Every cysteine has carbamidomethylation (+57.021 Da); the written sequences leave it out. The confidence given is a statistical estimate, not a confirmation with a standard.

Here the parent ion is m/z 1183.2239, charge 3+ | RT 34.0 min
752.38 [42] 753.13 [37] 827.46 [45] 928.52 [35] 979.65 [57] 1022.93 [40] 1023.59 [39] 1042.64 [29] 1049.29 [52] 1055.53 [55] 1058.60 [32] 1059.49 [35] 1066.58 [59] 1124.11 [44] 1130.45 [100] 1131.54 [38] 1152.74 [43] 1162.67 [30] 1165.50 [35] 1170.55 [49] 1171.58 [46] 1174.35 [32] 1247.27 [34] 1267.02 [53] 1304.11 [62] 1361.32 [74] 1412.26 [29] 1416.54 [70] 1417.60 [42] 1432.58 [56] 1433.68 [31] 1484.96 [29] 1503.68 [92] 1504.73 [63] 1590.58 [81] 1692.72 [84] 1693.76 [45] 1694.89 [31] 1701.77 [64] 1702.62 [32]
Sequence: LTLECAQSIREDYLHQSAFDDIDTYSSLEK - 0.90
Modified residues: only the fixed ones; Molecular formula: C153H235N39O56S; Calculated monoisotopic mass: 3546.6461 Da; Precursor error: +1.1 ppm; Share of listed intensity explained: 66%; Cleavages seen: 11 of 29; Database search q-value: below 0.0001; Protein: V-type ATP synthase alpha chain (atpA, A0AAC9W591); Taxon: Eubacterium limosum; Measured neutral mass: 3546.650 Da
Matched peaks:
m/z 827.46: y7
m/z 928.52: y16(2+)
m/z 979.65: b16(2+)
m/z 1022.93: b17(2+)
m/z 1055.53: y9
m/z 1058.60: b18(2+)
m/z 1066.58: y18(2+)
m/z 1124.11: y19(2+)
m/z 1170.55: y10
m/z 1171.58: y10+i
m/z 1247.27: b21(2+)
m/z 1267.02: y21(2+)
m/z 1304.11: b22(2+)
m/z 1361.32: b23(2+)
m/z 1416.54: b12
m/z 1417.60: b12+i
m/z 1432.58: y12
m/z 1433.68: y12+i
m/z 1484.96: b25-NH3(2+)
m/z 1503.68: y13
m/z 1504.73: y13+i
m/z 1590.58: y14
m/z 1692.72: b14
m/z 1693.76: b14+i

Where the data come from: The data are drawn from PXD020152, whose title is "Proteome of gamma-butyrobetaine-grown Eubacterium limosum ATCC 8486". The material is from Eubacterium limosum. Experimental condition: strain: ATCC 8486; genome: CP019962.1; material: cells; treatment: gamma-butyrobetaine as growth substrate; dose: 50 mM; medium: defined anaerobic low salt medium. Digestion protease: trypsin. Spectra were acquired on Orbitrap Fusion. Fragments were measured at unit resolution, so match them within 0.5 m/z.